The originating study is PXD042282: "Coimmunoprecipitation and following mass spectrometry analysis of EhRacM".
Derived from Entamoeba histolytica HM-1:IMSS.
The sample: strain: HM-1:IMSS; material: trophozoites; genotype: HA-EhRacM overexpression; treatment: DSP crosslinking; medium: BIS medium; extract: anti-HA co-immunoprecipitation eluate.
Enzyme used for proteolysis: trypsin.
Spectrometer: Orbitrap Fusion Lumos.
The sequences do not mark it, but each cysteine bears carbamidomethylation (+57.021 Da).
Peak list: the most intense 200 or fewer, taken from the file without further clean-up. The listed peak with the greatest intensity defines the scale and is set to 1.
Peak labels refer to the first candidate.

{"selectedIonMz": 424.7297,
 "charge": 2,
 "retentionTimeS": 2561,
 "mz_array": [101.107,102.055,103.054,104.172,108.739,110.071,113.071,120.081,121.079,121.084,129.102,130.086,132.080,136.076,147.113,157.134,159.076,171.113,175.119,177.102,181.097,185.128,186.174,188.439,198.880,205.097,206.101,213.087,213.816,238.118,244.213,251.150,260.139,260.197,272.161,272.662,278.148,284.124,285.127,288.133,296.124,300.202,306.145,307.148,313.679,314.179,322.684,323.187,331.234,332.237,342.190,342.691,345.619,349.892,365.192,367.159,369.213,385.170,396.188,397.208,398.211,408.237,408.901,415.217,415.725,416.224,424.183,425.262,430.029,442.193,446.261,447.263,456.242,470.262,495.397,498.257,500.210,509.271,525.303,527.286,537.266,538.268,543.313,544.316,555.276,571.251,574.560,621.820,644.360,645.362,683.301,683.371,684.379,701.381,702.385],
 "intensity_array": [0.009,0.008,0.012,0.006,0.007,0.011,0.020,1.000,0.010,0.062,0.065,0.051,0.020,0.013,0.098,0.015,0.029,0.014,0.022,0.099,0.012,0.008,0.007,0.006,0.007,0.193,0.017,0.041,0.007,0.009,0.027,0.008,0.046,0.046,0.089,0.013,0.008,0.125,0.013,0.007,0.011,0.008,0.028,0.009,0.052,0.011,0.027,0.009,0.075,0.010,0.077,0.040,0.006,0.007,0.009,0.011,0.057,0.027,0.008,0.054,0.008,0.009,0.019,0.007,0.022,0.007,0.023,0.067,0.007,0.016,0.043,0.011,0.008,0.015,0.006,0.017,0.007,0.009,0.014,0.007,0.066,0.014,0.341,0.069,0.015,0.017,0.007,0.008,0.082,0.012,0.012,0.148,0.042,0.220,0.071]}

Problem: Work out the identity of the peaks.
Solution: 147.11: y_1+ | 260.20: y_2+ | 331.23: y_3+ | 446.26: y_4+ | 543.31: y_5+ | 272.16: y_5++ | 644.36: y_6+ | 322.68: y_6++ | 701.38: y_7+ | 205.10: b_2+ | 306.15: b_3+ | 129.10: y_1-H2O+ | 130.09: y_1-NH3+ | 525.30: y_5-H2O+ | 313.68: y_6-H2O++ | 683.37: y_7-H2O+ | 342.19: y_7-H2O++ | 288.13: b_3-H2O+ | 500.21: b_5-H2O+ | 571.25: b_6-H2O+ | 177.10: a_2+ | 278.15: a_3+ | 415.73: prec-H2O++ | 157.13: int. AL-CO | 159.08: int. GT | 185.13: int. AL | 213.09: int. PD | 284.12: int. PDA | 385.17: int. TPDA | 397.21: int. PDAL | 101.11: imm. K | 120.08: imm. F | 121.08: imm. F 13C | 206.10: b_2+ 13C | 272.66: y_5++ 13C | 285.13: int. PDA 13C | 307.15: b_3+ 13C | 314.18: y_6-H2O++ 13C | 323.19: y_6++ 13C | 332.24: y_3+ 13C | 342.69: y_7-H2O++ 13C | 398.21: int. PDAL 13C | 416.22: prec-H2O++ 13C | 447.26: y_4+ 13C | 544.32: y_5+ 13C | 645.36: y_6+ 13C | 684.38: y_7-H2O+ 13C | 702.39: y_7+ 13C

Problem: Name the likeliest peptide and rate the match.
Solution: {"FGTPDALK": "99%"}

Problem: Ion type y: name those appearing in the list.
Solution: y1, y2, y3, y4, y5, y6 and y7.